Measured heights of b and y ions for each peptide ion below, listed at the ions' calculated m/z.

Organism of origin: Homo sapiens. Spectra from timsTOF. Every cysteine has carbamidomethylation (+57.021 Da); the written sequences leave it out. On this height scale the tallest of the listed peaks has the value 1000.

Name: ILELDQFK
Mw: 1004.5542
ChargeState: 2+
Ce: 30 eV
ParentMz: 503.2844
mzs: [227.175, 294.181, 356.218, 422.240, 469.302, 537.267, 584.329, 650.351, 712.388, 779.393, 859.456, 892.477]
intensities: [50, 108, 18, 78, 32, 160, 9, 373, 21, 1000, 12, 431]
ann: ["b2", "y2", "b3", "y3", "b4", "y4", "b5", "y5", "b6", "y6", "b7", "y7"]

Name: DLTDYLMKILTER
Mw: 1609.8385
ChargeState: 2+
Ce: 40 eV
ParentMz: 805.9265
mzs: [229.118, 330.166, 405.209, 445.193, 518.293, 608.256, 631.377, 721.340, 759.472, 852.381, 890.513, 980.476, 1003.597, 1093.560, 1166.660, 1206.644, 1281.687, 1382.735, 1436.734]
intensities: [279, 257, 229, 212, 1000, 553, 307, 279, 363, 131, 679, 109, 349, 140, 173, 187, 92, 106, 134]
ann: ["b2", "b3", "y3", "b4", "y4", "b5", "y5", "b6", "y6", "b7", "y7", "b8", "y8", "b9", "y9", "b10", "y10", "y11", "b12"]

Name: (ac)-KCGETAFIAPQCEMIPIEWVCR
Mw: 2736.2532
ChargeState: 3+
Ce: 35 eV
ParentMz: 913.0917
mzs: [388.165, 434.218, 480.242, 618.255, 620.297, 666.826, 689.292, 703.316, 746.841, 749.340, 767.837, 833.357, 836.361, 859.397, 889.899, 894.915, 949.445, 951.457, 959.477, 1020.482, 1060.510, 1072.561, 1202.063, 1665.707]
intensities: [179, 200, 108, 88, 232, 234, 141, 165, 151, 139, 116, 151, 53, 238, 153, 185, 136, 47, 1000, 581, 361, 155, 157, 79]
ann: ["b3", "y3", "y7++", "b5", "y4", "y10++", "b6", "b12++", "y11++", "y5", "b13++", "b14++", "b7", "y13++", "b15++", "y14++", "b8", "y15++", "y7", "b9", "y17++", "y8", "b20++", "b14"]

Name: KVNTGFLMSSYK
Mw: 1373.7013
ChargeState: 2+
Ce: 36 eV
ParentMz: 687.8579
mzs: [310.176, 397.208, 443.261, 484.240, 500.283, 615.281, 647.351, 728.365, 760.435, 875.433, 891.476, 932.455, 978.508, 1033.502, 1065.540, 1147.545, 1228.603, 1246.614]
intensities: [545, 642, 438, 392, 1000, 494, 165, 210, 693, 290, 318, 301, 295, 369, 188, 568, 631, 403]
ann: ["y2", "y3", "b4", "y4", "b5", "y5", "b6", "y6", "b7", "y7", "b8", "y8", "b9", "y9", "b10", "y10", "b11", "y11"]

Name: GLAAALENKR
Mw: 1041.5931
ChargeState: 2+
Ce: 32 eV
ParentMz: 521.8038
mzs: [242.150, 303.214, 313.187, 384.224, 417.257, 497.308, 546.299, 626.351, 659.383, 730.421, 740.394, 801.458, 872.495]
intensities: [137, 128, 149, 93, 159, 87, 780, 105, 629, 1000, 47, 649, 392]
ann: ["b3", "y2", "b4", "b5", "y3", "b6", "y4", "b7", "y5", "y6", "b8", "y7", "y8"]

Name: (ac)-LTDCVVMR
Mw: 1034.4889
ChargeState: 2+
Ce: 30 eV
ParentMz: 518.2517
mzs: [257.150, 306.159, 372.177, 405.228, 504.296, 532.207, 631.276, 664.327, 730.344, 779.354, 880.402]
intensities: [145, 49, 60, 232, 257, 176, 97, 327, 80, 511, 1000]
ann: ["b2", "y2", "b3", "y3", "y4", "b4", "b5", "y5", "b6", "y6", "y7"]

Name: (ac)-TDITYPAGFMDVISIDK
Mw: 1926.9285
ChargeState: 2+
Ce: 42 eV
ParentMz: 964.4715
mzs: [259.092, 262.140, 372.177, 462.256, 473.224, 575.340, 636.288, 674.408, 733.340, 789.435, 804.377, 861.399, 920.476, 1008.467, 1067.544, 1124.566, 1195.603, 1292.656, 1455.719, 1466.687, 1553.719, 1556.766]
intensities: [693, 273, 585, 375, 699, 886, 580, 580, 256, 222, 250, 239, 210, 284, 472, 403, 830, 1000, 142, 188, 210, 244]
ann: ["b2", "y2", "b3", "y4", "b4", "y5", "b5", "y6", "b6", "y7", "b7", "b8", "y8", "b9", "y9", "y10", "y11", "y12", "y13", "b13", "b14", "y14"]

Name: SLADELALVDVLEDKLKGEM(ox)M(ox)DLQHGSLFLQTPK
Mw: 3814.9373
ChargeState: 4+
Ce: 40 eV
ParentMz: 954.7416
mzs: [345.213, 387.187, 516.230, 564.314, 629.314, 684.885, 700.351, 733.424, 813.435, 912.504, 933.540, 955.528, 990.562, 1027.531, 1093.567, 1345.680, 1502.262]
intensities: [158, 394, 268, 579, 235, 541, 1000, 219, 240, 388, 213, 667, 213, 328, 213, 317, 481]
ann: ["y3", "b4", "b5", "y10++", "b6", "y12++", "b7", "y6", "b8", "b9", "y8", "b18++", "y9", "b10", "b20++", "y23++", "y26++"]

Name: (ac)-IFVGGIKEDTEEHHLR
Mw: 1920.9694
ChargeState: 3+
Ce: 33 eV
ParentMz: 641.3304
mzs: [288.203, 303.170, 346.185, 402.239, 425.262, 459.260, 461.230, 516.282, 562.321, 647.313, 691.363, 703.855, 732.365, 760.876, 810.410, 820.406, 883.945, 921.454, 1036.481, 1165.523]
intensities: [575, 563, 868, 793, 1000, 615, 937, 454, 730, 517, 259, 328, 529, 712, 575, 155, 523, 207, 374, 356]
ann: ["y2", "b2", "y5++", "b3", "y3", "b4", "y7++", "b5", "y4", "y10++", "y5", "y11++", "y12++", "y13++", "y14++", "y6", "y15++", "y7", "y8", "y9"]

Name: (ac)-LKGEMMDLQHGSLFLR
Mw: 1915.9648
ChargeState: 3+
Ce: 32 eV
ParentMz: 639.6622
mzs: [415.238, 435.271, 470.261, 535.809, 593.322, 635.388, 658.843, 692.409, 724.363, 732.342, 817.395, 829.468, 847.369, 881.442, 957.526, 960.453, 1070.611, 1088.511, 1185.637, 1316.678]
intensities: [812, 375, 757, 1000, 986, 312, 583, 389, 271, 715, 375, 632, 167, 569, 729, 292, 201, 583, 326, 326]
ann: ["y7++", "y3", "b4", "y9++", "y10++", "y5", "y11++", "y6", "y12++", "b6", "y14++", "y7", "b7", "y15++", "y8", "b8", "y9", "b9", "y10", "y11"]

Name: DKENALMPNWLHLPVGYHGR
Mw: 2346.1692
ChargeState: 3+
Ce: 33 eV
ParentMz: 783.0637
mzs: [244.129, 373.172, 449.748, 487.215, 518.278, 532.263, 558.252, 574.820, 600.279, 656.821, 667.859, 671.336, 688.353, 725.351, 773.407, 781.893, 785.405, 802.376, 830.419, 838.928, 895.470, 898.489, 899.429, 930.988, 988.010, 989.996, 1013.472, 1035.548, 1052.531, 1199.551, 1312.635]
intensities: [513, 474, 560, 214, 278, 295, 209, 509, 338, 261, 415, 517, 333, 547, 1000, 547, 795, 444, 363, 338, 308, 205, 385, 560, 547, 513, 214, 179, 312, 256, 107]
ann: ["b2", "b3", "y8++", "b4", "y9++", "y4", "b5", "y10++", "b10++", "b11++", "y11++", "b6", "y6", "b12++", "y13++", "b13++", "y7", "b7", "b14++", "y14++", "y15++", "y8", "b8", "y16++", "y17++", "b17++", "b9", "y9", "y18++", "b10", "b11"]

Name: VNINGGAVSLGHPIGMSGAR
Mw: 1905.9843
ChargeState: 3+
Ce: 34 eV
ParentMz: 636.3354
mzs: [214.119, 303.178, 327.203, 390.210, 394.708, 441.246, 463.237, 498.267, 521.250, 548.290, 555.289, 560.299, 578.271, 591.806, 641.340, 676.859, 691.356, 705.370, 733.880, 759.398, 788.408, 790.902, 847.444, 904.465, 925.467, 925.510, 982.489, 1095.573, 1182.605, 1281.673]
intensities: [276, 209, 241, 192, 339, 298, 222, 119, 125, 260, 236, 152, 152, 667, 236, 209, 323, 607, 762, 146, 840, 1000, 504, 244, 233, 106, 339, 130, 260, 119]
ann: ["b2", "y3", "b3", "y4", "y8++", "b4", "y9++", "b5", "y5", "y11++", "b6", "b12++", "y6", "y12++", "y13++", "y14++", "y7", "y15++", "y16++", "b16++", "y8", "y17++", "y18++", "y19++", "y9", "b10", "y10", "y11", "y12", "y13"]

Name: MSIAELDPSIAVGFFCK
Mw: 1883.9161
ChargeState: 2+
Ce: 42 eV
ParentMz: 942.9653
mzs: [219.080, 307.143, 332.164, 403.201, 454.212, 532.244, 601.280, 645.328, 658.302, 757.370, 760.355, 828.407, 941.491, 1028.523, 1125.576, 1128.561, 1227.629, 1240.603, 1284.650, 1353.687, 1431.719, 1482.730, 1553.767]
intensities: [111, 545, 316, 135, 214, 509, 139, 175, 708, 196, 1000, 214, 205, 187, 624, 111, 175, 337, 151, 307, 105, 376, 196]
ann: ["b2", "y2", "b3", "b4", "y3", "b5", "y4", "b6", "y5", "y6", "b7", "y7", "y8", "y9", "y10", "b11", "b12", "y11", "b13", "y12", "b14", "y13", "y14"]